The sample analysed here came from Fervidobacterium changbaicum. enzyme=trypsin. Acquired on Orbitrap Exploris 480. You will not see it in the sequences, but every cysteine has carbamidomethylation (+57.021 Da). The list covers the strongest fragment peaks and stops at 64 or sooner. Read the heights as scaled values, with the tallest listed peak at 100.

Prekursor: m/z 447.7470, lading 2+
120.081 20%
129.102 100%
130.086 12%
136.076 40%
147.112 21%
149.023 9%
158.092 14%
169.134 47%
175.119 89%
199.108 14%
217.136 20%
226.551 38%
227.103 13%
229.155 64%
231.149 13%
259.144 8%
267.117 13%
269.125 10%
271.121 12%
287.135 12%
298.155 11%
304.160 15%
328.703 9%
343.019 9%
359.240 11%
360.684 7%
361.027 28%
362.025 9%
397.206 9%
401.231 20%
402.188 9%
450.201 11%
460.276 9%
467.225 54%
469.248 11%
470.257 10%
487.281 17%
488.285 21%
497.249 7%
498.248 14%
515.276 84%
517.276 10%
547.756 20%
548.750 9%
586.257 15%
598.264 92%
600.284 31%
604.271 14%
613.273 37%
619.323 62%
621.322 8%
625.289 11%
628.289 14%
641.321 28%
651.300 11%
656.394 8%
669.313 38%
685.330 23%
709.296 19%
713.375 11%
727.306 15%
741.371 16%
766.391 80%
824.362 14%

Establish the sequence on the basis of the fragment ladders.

The precursor at m/z 447.7470 with charge 2+ has a neutral mass of 893.479 Da.

y series (read from the C-terminus; start 19.018, water plus a proton):
y1 175.119: +156.101 = R
y3 359.240: +184.121 = tentatively A + L/I, order unknown
y4 488.285: +129.045 = E
y5 619.323: +131.038 = M
y6 766.391: +147.068 = F
What is left from the last y ion to MH+: 128.10 = K

Putting the steps together: KFME[184.121]R. This is not a full sequence.

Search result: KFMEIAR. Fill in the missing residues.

IA weighs 184.121, for the gap of 184.121.
Peptide mass: 893.479 Da (calculated).

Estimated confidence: almost certain
Peak labels: 175.119 [y1]; 359.240 [y3]; 488.285 [y4]; 619.323 [y5]; 766.391 [y6]; 158.092 [y1-NH3]; 259.144 [b2-NH3]; 120.081 [F immonium]
Probably co-isolated: LMRNPEMYER, charge 3, m/z 446.88; its peaks: 304.160 [y2]; 401.231 [b3]; 467.225 [y3]; 515.276 [b4]; 598.264 [y4]; 727.306 [y5]; 741.371 [b6]; 824.362 [y6]